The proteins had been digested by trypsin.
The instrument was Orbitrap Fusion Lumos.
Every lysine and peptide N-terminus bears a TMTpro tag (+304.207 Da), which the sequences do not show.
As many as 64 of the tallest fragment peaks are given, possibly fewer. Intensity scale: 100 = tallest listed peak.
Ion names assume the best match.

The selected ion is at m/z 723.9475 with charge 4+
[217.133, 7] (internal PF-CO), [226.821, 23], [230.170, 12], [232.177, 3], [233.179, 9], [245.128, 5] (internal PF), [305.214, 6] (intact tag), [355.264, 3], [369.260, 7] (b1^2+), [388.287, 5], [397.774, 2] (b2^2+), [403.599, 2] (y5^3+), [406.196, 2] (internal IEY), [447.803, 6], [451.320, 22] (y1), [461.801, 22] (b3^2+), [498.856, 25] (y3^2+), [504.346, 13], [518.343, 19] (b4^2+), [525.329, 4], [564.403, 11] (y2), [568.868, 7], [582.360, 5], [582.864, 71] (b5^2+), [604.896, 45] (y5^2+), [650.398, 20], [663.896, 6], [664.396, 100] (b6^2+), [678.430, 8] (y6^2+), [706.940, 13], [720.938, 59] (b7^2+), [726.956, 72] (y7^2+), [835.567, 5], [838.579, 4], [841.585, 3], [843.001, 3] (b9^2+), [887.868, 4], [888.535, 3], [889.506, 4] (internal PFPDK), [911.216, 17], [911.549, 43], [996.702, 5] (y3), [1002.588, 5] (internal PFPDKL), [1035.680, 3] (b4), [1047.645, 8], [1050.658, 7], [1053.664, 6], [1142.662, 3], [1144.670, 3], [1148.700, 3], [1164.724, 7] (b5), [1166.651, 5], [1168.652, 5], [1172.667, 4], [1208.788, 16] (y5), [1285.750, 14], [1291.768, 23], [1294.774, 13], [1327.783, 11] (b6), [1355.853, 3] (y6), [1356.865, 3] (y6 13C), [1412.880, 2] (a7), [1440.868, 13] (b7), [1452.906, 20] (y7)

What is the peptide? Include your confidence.
KGQIEYIPFPDKLK
Confidence: 99%